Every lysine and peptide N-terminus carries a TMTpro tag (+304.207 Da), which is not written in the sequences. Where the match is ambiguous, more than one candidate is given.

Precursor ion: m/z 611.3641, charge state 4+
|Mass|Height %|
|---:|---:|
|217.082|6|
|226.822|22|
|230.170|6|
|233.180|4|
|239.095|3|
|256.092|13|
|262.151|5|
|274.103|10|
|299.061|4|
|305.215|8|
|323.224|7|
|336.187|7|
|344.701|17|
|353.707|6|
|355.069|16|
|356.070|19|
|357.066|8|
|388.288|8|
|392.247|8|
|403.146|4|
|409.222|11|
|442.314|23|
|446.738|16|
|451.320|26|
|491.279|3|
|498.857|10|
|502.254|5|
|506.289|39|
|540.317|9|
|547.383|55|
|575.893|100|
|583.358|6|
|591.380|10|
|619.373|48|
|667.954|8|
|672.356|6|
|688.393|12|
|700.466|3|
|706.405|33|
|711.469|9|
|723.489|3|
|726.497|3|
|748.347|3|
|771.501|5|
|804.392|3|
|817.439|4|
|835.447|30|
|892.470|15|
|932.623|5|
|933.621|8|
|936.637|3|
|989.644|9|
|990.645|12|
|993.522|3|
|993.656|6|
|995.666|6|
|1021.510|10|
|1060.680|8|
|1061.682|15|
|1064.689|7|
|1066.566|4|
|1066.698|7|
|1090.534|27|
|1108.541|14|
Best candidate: SNISEGESIAGPLKK
Assignment confidence: 99%
Mods: only the fixed ones
Formula: C89[13C]21H187N21[15N]6O33
Error: -1.6 ppm
Bonds covered: 13 of 14
Organism: Bdellovibrio bacteriovorus
Neutral mass: 2441.427 Da
Order not shown by the fragments: I9-A10
Assigned peaks: 217.082 internal SE, 256.092 internal SEG-H2O, 274.103 internal SEG, 305.215 tag ion, 392.247 b1, 403.146 internal SEGE, 442.314 y2 2+, 451.320 y1, 498.857 y3 2+, 506.289 b2, 547.383 y4 2+, 575.893 y5 2+, 591.380 a3, 619.373 b3, 667.954 y7 2+, 688.393 b4-H2O, 700.466 internal GPLK, 706.405 b4, 711.469 y8 2+, 817.439 b5-H2O, 835.447 b5, 892.470 b6, 993.522 a7, 1021.510 b7, 1090.534 b8-H2O, 1108.541 b8

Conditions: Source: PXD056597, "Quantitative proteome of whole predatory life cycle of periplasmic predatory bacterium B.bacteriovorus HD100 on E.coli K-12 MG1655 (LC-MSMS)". The sample originates from Bdellovibrio bacteriovorus HD100. Recorded for this sample: strain: HD100 and K-12 MG1655; material: cell pellet; genotype: wild type; medium: Ca/HEPES buffer. Protein cleavage by trypsin. Spectrometer: Orbitrap Fusion Lumos.